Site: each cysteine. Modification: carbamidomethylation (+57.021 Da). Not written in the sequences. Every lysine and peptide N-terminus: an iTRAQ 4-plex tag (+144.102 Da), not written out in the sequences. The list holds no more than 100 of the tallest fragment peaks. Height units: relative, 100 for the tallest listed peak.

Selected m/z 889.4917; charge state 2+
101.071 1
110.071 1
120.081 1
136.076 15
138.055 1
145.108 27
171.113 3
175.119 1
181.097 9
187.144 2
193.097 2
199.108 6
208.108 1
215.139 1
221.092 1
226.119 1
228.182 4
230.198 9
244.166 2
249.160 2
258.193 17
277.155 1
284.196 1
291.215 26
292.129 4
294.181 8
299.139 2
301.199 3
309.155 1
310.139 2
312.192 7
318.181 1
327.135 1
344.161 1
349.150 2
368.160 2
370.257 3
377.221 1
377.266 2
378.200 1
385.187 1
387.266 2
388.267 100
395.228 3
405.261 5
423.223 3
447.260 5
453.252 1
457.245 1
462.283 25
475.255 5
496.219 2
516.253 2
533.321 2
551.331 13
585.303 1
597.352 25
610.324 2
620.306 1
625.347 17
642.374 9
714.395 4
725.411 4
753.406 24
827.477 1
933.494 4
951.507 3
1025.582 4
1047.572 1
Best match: LFGYQPTIYYPK - almost certain
Modified residues: only the fixed ones | Matched intensity: 89% | Bond coverage: 10 of 11 | Protein match: NAD(P)H-hydrate epimerase (Naxe, Q8K4Z3) | Order taken from the database: P6-T7
Identified fragments: 101.071 is immonium Q | 120.081 is immonium F | 136.076 is immonium Y | 145.108 is whole tag | 171.113 is int PT-CO | 181.097 is int PT-H2O | 187.144 is int TI-CO | 193.097 is int GY-CO | 199.108 is int PT | 215.139 is int TI | 221.092 is int GY | 226.119 is int QP | 230.198 is a1 | 249.160 is int IY-CO | 258.193 is b1 | 277.155 is int IY | 291.215 is y1 | 292.129 is int YQ | 294.181 is int PTI-H2O | 299.139 is int YY-CO | 312.192 is int PTI | 327.135 is int YY | 349.150 is int GYQ | 368.160 is int FGY | 370.257 is y2-H2O | 377.266 is a2 | 378.200 is int TIY | 388.267 is y2 | 405.261 is b2 | 462.283 is b3 | 475.255 is int PTIY | 496.219 is int FGYQ | 533.321 is y3-H2O | 551.331 is y3 | 597.352 is a4 | 625.347 is b4 | 714.395 is y4 | 725.411 is a5 | 753.406 is b5 | 827.477 is y5 | 933.494 is b7-H2O | 951.507 is b7 | 1025.582 is y7 | 1047.572 is b8-NH3

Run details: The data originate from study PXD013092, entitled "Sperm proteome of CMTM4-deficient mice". Species: Mus musculus. Recorded for this sample: material: sperm; itraq mix: Cmtm4 knockout and wild type. Digestion protease: trypsin. Instrument = Q Exactive.